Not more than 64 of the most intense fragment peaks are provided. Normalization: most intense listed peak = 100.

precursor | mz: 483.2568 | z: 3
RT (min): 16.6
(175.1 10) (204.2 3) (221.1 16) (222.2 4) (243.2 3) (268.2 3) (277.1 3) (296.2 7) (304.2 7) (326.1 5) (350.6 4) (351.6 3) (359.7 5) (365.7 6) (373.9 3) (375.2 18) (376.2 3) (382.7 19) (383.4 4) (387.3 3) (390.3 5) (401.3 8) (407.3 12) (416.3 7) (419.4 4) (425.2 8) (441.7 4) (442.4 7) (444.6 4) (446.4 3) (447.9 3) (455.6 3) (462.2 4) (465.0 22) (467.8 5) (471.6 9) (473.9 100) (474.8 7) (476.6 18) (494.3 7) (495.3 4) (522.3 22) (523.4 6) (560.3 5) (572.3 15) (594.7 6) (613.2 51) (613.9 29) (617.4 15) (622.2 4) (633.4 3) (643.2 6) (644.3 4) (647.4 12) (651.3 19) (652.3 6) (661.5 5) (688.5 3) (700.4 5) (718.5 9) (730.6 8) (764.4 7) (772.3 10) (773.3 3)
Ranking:
1. M(ox)KEIVIASNNQGK	almost certain, 99%
PTMs: oxidation on M1 | Chemical formula: C60H106N18O21S | Calculated monoisotopic mass: 1446.7501 Da | Explained intensity: 24% | Bonds covered: 7 of 12 | Source protein: dITP/XTP pyrophosphatase (SAV1152, P64309) | Position in protein: 1-13 | Taxon: Staphylococcus aureus
What each peak is:
(175.1 10)[?] (204.2 3)[y2] (221.1 16)[?] (222.2 4)[?] (243.2 3)[?] (268.2 3)[?] (277.1 3)[?] (296.2 7)[?] (304.2 7)[?] (326.1 5)[?] (350.6 4)[?] (351.6 3)[?] (359.7 5)[?] (365.7 6)[?] (373.9 3)[?] (375.2 18)[?] (376.2 3)[?] (382.7 19)[?] (383.4 4)[?] (387.3 3)[?] (390.3 5)[?] (401.3 8)[b7++] (407.3 12)[y8-H2O++] (416.3 7)[y8++] (419.4 4)[?] (425.2 8)[?] (441.7 4)[?] (442.4 7)[?] (444.6 4)[?] (446.4 3)[y4] (447.9 3)[?] (455.6 3)[?] (462.2 4)[?] (465.0 22)[?] (467.8 5)[?] (471.6 9)[?] (473.9 100)[?] (474.8 7)[?] (476.6 18)[?] (494.3 7)[?] (495.3 4)[?] (522.3 22)[y10++] (523.4 6)[?] (560.3 5)[y5] (572.3 15)[?] (594.7 6)[?] (613.2 51)[?] (613.9 29)[b11-H2O++] (617.4 15)[b5] (622.2 4)[?] (633.4 3)[?] (643.2 6)[?] (644.3 4)[?] (647.4 12)[y6] (651.3 19)[b12++ or y12++] (652.3 6)[?] (661.5 5)[?] (688.5 3)[?] (700.4 5)[?] (718.5 9)[y7] (730.6 8)[b6] (764.4 7)[?] (772.3 10)[?] (773.3 3)[?]

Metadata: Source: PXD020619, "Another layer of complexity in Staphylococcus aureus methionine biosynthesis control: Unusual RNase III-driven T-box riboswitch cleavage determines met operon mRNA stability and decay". Species of origin: Staphylococcus aureus subsp. aureus str. Newman. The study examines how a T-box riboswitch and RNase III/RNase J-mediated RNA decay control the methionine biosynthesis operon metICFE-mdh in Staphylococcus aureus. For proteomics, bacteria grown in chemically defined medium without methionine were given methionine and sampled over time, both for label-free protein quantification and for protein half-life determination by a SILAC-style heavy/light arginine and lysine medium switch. Digest: trypsin. The method of fragmentation was CID. Expect fragment mass errors of up to 0.5 m/z.